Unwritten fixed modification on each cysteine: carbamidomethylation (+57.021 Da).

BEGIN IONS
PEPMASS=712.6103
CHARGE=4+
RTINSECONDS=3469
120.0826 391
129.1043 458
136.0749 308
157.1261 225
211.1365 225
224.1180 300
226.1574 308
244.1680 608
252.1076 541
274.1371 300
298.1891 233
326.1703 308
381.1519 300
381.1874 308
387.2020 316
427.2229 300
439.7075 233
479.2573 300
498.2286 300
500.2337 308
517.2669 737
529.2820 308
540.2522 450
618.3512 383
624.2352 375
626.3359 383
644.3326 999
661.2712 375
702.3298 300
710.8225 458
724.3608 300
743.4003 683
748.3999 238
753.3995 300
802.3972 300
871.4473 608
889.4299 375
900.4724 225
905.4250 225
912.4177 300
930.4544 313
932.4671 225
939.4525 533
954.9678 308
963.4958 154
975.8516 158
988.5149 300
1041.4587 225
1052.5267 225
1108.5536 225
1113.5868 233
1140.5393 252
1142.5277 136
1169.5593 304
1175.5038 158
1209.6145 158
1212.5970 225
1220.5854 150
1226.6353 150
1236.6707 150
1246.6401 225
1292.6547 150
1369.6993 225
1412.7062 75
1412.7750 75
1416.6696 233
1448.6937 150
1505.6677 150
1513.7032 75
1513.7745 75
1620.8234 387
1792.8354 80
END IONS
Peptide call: NHENEVGELRNQISLSGVQVDVDAPK 0.90
Modified residues: none
Mass error: -1.3 ppm
Explained intensity: 30%
Cleavages seen: 10 of 25
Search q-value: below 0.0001
Ions assigned: a2 224.12, y2 244.17, b2 252.11, b3 381.15, y8-H2O^2+ 427.22, b5 624.24, y6 644.33, b12-NH3^2+ 702.33, b12^2+ 710.82, y7 743.40, y8 871.45, b17-H2O^2+ 930.45, b17^2+ 939.45, b22^2+ 1209.61

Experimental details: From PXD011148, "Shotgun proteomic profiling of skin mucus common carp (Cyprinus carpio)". Sample organism: Cyprinus carpio. Protease: trypsin. Mass spectrometer: TripleTOF 5600.